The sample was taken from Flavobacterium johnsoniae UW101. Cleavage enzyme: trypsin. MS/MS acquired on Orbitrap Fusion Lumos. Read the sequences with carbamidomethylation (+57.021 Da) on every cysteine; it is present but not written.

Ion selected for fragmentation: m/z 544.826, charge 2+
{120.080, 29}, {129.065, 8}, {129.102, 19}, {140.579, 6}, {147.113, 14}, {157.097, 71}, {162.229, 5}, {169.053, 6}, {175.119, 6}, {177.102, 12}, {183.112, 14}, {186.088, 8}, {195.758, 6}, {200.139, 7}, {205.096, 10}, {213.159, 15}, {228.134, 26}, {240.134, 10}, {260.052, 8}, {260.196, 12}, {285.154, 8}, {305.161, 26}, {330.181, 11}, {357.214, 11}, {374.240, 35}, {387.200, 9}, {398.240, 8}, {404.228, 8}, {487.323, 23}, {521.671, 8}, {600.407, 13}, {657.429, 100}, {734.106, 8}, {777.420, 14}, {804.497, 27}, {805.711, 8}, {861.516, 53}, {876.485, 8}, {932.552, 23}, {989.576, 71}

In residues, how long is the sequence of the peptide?
Residues: 11.

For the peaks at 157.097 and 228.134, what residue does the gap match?
That is a gap of 71.037, so it matches alanine (A) (residue mass 71.037).

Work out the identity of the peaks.
y1 +K 147.113
y2 +I 260.196
y3 +N 374.240
y4 +I 487.323
y5 +L 600.407
y6 +G 657.429
y7 +F 804.497
y8 +G 861.516
y9 +A 932.552
y10 +G 989.576
b2 +VG 157.097
b3 +A 228.134
b4 +G 285.154
y3-17 357.214
a2 129.102
a3 200.139
internal-GA 129.065
internal-GF-28 177.102
internal-GAG 186.088
internal-GF 205.096
internal-GLIN 398.240
imm(F) 120.080

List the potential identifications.
VGAGFGLINIK
Confidence in the match: confident

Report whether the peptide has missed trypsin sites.
Count: 0.